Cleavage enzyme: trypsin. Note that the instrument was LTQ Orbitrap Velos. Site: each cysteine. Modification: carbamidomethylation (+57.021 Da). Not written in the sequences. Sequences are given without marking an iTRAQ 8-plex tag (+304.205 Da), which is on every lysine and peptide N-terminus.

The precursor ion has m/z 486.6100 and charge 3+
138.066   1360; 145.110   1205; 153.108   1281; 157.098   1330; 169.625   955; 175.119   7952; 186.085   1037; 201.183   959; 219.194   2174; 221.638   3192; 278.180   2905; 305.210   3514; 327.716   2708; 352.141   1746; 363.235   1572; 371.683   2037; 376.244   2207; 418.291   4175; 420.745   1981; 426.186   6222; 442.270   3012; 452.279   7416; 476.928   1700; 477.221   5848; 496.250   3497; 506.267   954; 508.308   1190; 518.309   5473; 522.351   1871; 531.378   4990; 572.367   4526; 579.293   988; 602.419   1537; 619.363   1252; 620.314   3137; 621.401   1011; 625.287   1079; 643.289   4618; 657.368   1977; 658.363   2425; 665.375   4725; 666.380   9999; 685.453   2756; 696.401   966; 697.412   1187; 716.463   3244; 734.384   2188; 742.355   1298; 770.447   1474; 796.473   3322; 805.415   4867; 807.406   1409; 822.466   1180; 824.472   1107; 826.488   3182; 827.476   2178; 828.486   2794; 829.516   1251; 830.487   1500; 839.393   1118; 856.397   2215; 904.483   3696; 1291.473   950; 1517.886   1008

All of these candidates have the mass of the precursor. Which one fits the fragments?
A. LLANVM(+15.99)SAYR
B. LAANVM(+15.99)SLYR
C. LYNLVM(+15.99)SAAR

A
b and y ions matched: 10 for A, 2 for B and 2 for C.

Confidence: 99%
Annotation: 175.119 (y1), 496.250 (y4), 643.289 (y5), 742.355 (y6), 371.683 (y6++), 856.397 (y7), 418.291 (b1), 531.378 (b2), 602.419 (b3), 716.463 (b4), 625.287 (y5-H2O), 305.210 (tag ion)